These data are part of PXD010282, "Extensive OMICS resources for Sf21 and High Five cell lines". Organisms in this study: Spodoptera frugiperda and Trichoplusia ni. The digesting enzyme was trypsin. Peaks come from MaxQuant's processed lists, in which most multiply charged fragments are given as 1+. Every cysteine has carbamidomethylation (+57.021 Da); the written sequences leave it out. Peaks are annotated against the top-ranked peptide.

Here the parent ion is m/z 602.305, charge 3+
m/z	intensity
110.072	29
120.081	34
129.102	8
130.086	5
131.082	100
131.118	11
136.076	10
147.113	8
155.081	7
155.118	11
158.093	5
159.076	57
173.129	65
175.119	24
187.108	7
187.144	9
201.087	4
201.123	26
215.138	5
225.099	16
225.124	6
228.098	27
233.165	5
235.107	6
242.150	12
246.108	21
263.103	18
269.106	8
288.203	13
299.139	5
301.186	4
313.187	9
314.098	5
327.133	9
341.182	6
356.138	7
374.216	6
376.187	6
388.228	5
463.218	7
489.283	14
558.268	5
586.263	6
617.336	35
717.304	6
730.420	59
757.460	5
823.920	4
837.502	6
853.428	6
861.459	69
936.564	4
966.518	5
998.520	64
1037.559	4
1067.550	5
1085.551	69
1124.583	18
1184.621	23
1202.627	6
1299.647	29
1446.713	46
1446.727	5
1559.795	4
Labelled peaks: 175.12 is y1; 388.23 is y3; 617.34 is y5; 730.42 is y6; 861.46 is y7; 998.52 is y8; 1085.55 is y9; 1184.62 is y10; 1299.65 is y11; 1446.71 is y12; 1559.80 is y13; 823.92 is y14++; 159.08 is b2; 246.11 is b3; 158.09 is y1-NH3; 1067.55 is y9-H2O; 228.10 is b3-H2O; 341.18 is b4-H2O; 131.08 is a2; 173.13 is internal SI-CO; 187.11 is internal VS; 201.12 is internal SI; 225.10 is internal SH; 235.11 is internal FD-CO; 242.15 is internal LQ; 263.10 is internal FD; 269.11 is internal HM; 356.14 is internal SHM; 376.19 is internal IFD; 463.22 is internal SIFD; 110.07 is immonium H; 120.08 is immonium F
Hits:
1) SASIFDVSHMLQTNVR | very strong
Modifications: none; Calculated monoisotopic mass: 1803.8938 Da; Matched intensity: 80%; Bond coverage: 12 of 15; Neutral mass: 1803.893 Da